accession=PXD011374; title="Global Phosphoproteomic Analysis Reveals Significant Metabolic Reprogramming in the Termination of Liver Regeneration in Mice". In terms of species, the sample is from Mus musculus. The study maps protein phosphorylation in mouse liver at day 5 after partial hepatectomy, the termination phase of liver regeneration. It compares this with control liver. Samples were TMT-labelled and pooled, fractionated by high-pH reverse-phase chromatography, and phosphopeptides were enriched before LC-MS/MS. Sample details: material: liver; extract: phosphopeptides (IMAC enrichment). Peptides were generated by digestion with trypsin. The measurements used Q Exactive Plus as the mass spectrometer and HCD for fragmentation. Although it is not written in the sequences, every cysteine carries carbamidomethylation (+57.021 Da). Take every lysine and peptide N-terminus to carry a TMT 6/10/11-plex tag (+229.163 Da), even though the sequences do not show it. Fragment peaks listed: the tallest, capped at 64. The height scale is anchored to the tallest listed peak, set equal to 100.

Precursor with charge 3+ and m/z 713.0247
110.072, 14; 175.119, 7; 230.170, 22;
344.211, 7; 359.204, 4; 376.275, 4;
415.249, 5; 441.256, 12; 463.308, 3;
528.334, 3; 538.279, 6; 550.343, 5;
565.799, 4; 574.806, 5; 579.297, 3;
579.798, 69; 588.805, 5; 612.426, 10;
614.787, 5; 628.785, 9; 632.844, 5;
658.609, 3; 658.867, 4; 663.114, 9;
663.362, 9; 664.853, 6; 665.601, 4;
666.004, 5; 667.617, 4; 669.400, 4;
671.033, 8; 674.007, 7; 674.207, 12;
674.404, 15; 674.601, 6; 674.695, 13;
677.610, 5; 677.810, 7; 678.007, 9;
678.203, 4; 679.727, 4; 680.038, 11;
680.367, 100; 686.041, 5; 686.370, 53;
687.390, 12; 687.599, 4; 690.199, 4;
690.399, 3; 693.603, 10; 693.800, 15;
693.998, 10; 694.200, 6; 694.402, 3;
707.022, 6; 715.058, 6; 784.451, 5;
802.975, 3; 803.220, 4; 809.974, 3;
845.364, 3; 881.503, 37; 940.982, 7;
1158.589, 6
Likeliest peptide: NALSSCGRT[Phospho]PPHSSK 95%
Modifications: phosphorylation on T9
Theoretical neutral mass: 2136.0553 Da
Precursor error: -1.4 ppm
Order not fixed by the main ion series: S4-R8, P11-H12
Annotated peaks:
y1 376.275
y2 463.308
y3 550.343
y5 784.451
y6 881.503
y6^2+ 441.256
b1 344.211
b2 415.249
b3 528.334
b8^2+ 538.279
b9^2+ 628.785
b9-H3PO4 1158.589
b9-H3PO4^2+ 579.798
precursor-H3PO4^3+ 680.367
precursor-H2O^3+ 707.022
H immonium 110.072
intact tag 230.170